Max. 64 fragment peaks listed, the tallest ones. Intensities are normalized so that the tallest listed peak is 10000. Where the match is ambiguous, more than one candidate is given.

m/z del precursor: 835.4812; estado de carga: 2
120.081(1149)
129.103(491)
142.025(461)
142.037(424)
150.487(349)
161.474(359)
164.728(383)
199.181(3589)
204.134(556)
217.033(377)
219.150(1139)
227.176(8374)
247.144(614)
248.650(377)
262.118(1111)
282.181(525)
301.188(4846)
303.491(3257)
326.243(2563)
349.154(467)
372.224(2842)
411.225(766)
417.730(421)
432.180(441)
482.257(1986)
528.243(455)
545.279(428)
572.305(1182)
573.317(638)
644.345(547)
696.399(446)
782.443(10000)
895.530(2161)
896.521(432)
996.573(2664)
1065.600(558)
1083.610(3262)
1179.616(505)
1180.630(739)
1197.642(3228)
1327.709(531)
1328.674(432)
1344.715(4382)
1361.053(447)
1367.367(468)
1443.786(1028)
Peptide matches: {"LLVFNSTLPIAEAPGK": 0.99}
Formula: C78H128N18O22
Monoisotopic mass: 1668.9451 Da
Matched intensity: 80%
Neutral mass: 1668.948 Da
Peak identities:
mz,ion
782.443,y8
227.176,b2
301.188,y3
1344.715,y13
199.181,a2
1083.610,y11
1197.642,y12
372.224,y4
996.573,y10
326.243,b3
895.530,y9
572.305,y6
120.081,imm F
219.150,internal VF-CO
262.118,internal FN
1443.786,y14
411.225,internal PIAE
1180.630,y12-NH3
247.144,internal VF
1065.600,y11-H2O
204.134,y2
282.181,internal PIA
129.103,y1-H2O
349.154,internal FNS

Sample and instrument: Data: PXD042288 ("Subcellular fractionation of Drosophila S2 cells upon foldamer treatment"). Organism: Drosophila melanogaster. Sample conditions: material: cultured cells; medium: Schneider's Drosophila medium; time: 48 h. Digest: trypsin. Fragmentation was carried out by HCD, with Q Exactive HF as the instrument.